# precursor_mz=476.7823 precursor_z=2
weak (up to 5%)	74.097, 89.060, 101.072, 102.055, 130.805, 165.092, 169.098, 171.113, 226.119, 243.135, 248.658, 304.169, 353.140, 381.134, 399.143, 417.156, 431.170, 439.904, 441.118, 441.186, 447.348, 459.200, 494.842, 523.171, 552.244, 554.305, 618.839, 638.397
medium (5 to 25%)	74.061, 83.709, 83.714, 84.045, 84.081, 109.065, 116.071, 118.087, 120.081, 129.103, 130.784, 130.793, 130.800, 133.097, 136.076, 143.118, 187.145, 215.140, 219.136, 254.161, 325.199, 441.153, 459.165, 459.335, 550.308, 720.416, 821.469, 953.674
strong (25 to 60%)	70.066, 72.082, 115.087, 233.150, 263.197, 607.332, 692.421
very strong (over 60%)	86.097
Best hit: RPAPQGITI 0.90 / PARGPQLTL 0.10
Modified residues: none
Chemical formula: C42H73N13O12
Monoisotopic mass: 951.5502 Da
Mass error: -0.1 ppm
Bond coverage: 6 of 8
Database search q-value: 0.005
Taxon: Homo sapiens
Stretches of unproven order: R1-P2, P4-Q5
Peak annotations for the leading candidate: 233.150 -> y2 | 254.161 -> b2 | 325.199 -> b3 | 550.308 -> b5 | 607.332 -> b6 | 304.169 -> b6 2+ | 720.416 -> b7 | 821.469 -> b8 | 215.140 -> y2-H2O | 692.421 -> a7 | 143.118 -> GI-CO internal | 169.098 -> PA internal | 171.113 -> GI internal | 226.119 -> PQ internal | 70.066 -> imm(P) | 74.061 -> imm(T) | 84.045 -> imm(Q-NH3) | 86.097 -> imm(L/I) | 101.072 -> imm(Q)

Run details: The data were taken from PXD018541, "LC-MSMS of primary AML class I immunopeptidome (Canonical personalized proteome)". Sample origin: Homo sapiens. No protease digestion was performed before the peptides were measured. What were the spectra measured on? Q Exactive HF.